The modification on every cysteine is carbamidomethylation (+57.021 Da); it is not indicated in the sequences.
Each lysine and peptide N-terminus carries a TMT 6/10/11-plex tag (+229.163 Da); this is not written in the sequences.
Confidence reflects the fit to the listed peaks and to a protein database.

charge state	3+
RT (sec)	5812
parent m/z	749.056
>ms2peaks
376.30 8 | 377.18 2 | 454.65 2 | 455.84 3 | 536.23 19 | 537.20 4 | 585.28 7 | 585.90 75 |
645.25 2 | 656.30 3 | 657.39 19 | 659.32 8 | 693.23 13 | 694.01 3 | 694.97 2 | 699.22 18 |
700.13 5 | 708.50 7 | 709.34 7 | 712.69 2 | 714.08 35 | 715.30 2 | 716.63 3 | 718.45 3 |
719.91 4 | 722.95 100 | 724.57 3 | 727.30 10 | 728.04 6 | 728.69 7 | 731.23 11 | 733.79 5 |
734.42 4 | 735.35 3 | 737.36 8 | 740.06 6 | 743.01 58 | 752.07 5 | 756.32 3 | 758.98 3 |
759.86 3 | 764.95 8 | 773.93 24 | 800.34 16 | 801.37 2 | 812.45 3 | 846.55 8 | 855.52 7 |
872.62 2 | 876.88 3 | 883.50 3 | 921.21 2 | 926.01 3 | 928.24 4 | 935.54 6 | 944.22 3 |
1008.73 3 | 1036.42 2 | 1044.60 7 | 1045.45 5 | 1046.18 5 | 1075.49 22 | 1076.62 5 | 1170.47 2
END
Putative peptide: VRPYYFDFQTYCK
How sure: firm, 99%
PTMs: only the fixed ones; Formula: C101[13C]8H155N21[15N]2O26S; Theoretical neutral mass: 2244.1443 Da; Intensity explained: 61%; Bonds covered: 6 of 12; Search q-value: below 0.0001; Residues whose order the peaks leave open: V1-D7
Interpreted peaks:
376.30: y1
377.18: y1 13C
536.23: y2
537.20: y2 13C
585.90: b7^2+
659.32: b8^2+
699.22: y3
700.13: y3 13C
722.95: b9^2+
727.30: b4-18
743.01: prec-18^3+
773.93: b10^2+
800.34: y4
801.37: y4 13C
855.52: b11^2+
935.54: b12^2+
1075.49: y6
1076.62: y6 13C
1170.47: b7

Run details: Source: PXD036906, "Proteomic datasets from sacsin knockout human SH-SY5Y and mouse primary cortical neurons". Source organism: Mus musculus. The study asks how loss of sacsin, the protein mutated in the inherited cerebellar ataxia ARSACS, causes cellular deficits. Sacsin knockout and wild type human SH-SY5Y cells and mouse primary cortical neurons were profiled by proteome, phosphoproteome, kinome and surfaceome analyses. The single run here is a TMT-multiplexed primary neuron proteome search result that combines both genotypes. The digesting enzyme was trypsin. The fragmentation method was CID. MS2 resolution: low (0.5 m/z tolerance).